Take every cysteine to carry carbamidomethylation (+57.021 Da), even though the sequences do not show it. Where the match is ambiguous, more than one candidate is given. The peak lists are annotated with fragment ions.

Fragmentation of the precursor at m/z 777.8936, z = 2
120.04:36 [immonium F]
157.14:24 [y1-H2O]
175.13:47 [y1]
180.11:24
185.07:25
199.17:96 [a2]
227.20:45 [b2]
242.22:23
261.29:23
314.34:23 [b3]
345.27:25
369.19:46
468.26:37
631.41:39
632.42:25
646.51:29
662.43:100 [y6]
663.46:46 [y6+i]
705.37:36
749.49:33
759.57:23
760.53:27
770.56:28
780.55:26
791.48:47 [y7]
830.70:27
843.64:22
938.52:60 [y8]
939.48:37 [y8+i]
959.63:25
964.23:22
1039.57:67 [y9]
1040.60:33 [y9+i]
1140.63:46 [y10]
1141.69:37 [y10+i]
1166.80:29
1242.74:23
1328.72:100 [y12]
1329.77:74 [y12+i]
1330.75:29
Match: IISTTTFEPFEGGR - near certain
Mods: none
Matched intensity: 59%
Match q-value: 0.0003
Source protein: Myosin J (TGME49_257470, A0A125YHI7)
Position in protein: 2076-2089
Taxon: Toxoplasma gondii
Stretches of unproven order: P9-G13

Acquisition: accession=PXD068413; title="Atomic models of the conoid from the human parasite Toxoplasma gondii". Sample source (organism): Toxoplasma gondii. Digestion protease: trypsin. MS used: Orbitrap Eclipse. The fragment scans are low resolution (about ±0.5 m/z).